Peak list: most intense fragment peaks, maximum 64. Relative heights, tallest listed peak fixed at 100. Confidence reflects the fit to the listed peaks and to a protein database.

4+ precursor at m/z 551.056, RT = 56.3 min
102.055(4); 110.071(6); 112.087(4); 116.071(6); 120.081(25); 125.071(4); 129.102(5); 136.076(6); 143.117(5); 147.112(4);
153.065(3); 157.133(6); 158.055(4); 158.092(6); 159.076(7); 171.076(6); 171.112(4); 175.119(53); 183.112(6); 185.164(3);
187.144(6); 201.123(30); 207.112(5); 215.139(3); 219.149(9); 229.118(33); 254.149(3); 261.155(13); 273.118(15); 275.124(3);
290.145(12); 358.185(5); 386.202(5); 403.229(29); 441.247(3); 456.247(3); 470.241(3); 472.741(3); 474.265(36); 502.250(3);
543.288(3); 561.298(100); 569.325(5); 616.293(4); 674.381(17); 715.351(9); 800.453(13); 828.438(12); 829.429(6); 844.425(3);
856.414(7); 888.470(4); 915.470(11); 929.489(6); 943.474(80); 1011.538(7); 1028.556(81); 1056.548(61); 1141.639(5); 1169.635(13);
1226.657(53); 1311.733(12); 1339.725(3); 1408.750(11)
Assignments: 175.119 -> y(1), 290.145 -> y(2), 403.229 -> y(3), 474.265 -> y(4), 561.298 -> y(5), 674.381 -> y(6), 229.118 -> b(2), 829.429 -> b(7), 943.474 -> b(8), 1056.548 -> b(9), 1169.635 -> b(10), 1226.657 -> b(11), 158.092 -> y(1)-NH3, 273.118 -> y(2)-NH3, 386.202 -> y(3)-NH3, 543.288 -> y(5)-H2O, 201.123 -> a(2), 1028.556 -> a(9), 1141.639 -> a(10), 143.117 -> internal-IG-CO, 159.076 -> internal-SA, 171.112 -> internal-IG, 187.144 -> internal-TL-CO, 215.139 -> internal-TL, 275.124 -> internal-HH, 456.247 -> internal-EVNI, 502.250 -> internal-NIHH, 102.055 -> imm E, 110.071 -> imm H, 112.087 -> imm R-NH3
Peptide matches:
1) VEVNIHHNIIGLSTLSAIDR 99%
Calculated monoisotopic mass: 2200.1964 Da
Bond coverage: 12 of 19
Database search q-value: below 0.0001
From protein: DUF1565 domain-containing protein (HMPREF9195_00873, A0AA87NR68)
Protein positions: 273-292
Precursor neutral mass: 2200.195 Da
Order not shown by the fragments: V1-E2, V3-H7, L12-T14

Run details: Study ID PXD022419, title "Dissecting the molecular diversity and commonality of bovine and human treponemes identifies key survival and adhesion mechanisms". Sample conditions: material: cell pellet. Protease: trypsin. MS used: Q Exactive.